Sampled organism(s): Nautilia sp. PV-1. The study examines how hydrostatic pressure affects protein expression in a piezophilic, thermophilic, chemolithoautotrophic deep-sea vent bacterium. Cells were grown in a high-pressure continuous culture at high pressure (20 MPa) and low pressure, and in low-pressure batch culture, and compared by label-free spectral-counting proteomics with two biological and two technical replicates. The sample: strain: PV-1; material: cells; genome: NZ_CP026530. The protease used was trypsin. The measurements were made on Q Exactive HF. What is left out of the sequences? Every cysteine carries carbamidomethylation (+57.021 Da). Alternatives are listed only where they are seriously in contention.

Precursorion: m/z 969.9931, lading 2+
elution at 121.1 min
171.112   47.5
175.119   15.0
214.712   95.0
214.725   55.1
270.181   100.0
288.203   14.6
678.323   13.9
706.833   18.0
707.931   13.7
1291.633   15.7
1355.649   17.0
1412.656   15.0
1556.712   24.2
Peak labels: 175.119 (y1 +R) | 288.203 (y2 +L) | 1355.649 (y12) | 678.323 (y12++) | 1412.656 (y13 +G) | 706.833 (y13++) | 1556.712 (y15 +GS) | 171.112 (b2 +VA) | 270.181 (b3 +V)
Proposed sequence: VAVIGSGPAGM(ox)SCATYLLR
Match confidence: 90%
Molecular formula: C83H139N23O26S2
From protein: Glutamate synthase [NADPH] small chain (NAMH_1054, B9L9Z5)
Residues: 157-175
Precursor neutral mass: 1937.972 Da